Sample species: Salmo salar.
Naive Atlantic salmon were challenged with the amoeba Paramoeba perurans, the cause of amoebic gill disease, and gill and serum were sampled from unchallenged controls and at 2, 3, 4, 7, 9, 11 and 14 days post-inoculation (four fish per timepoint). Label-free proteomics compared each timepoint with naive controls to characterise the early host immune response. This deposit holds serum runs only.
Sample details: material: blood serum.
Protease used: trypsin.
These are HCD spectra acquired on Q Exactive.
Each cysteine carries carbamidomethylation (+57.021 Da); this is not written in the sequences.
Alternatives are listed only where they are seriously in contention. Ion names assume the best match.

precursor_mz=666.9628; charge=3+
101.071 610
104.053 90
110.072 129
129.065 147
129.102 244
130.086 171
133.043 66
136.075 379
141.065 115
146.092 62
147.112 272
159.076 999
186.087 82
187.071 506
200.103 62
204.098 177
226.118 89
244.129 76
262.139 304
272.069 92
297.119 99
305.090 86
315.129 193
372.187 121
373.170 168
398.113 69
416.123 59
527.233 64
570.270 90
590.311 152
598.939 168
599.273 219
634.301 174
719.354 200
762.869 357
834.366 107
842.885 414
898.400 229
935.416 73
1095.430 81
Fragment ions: y1 +K = 147.112, y2 +D = 262.139, y5 +SLQ = 590.311, y9²⁺ = 570.270, y10²⁺ +Q = 634.301, y12²⁺ +GL = 719.354, y13²⁺ +S = 762.869, y14²⁺ +C = 842.885, b2 +DA = 187.071, b3 +Q = 315.129, y1-H2O = 129.102, y1-NH3 = 130.086, y2-H2O = 244.129, y3-H2O = 372.187, y3-NH3 = 373.170, y14-NH3²⁺ = 834.366, y15-NH3²⁺ = 898.400, b3-H2O = 297.119, a2 = 159.076, int. AQ = 200.103, int. CSG = 305.090, immonium Q = 101.071, immonium C(cam) = 133.043, immonium Y = 136.075
Candidate: DAQCSGLQDRYDSLQDK, 0.99
PTMs: only the fixed ones
Formula: C80H127N25O33S
Calculated monoisotopic mass: 1997.8749 Da
Precursor mass error: -4.2 ppm
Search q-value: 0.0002
Protein: Leucine-rich repeat-containing protein DDB_G0290503 isoform X1 (LOC106569441, A0ABM3CUI0)
Taxon: Salmo salar
Residues the ladder does not order: D1-A2, G6-L7, D9-D12, S13-Q15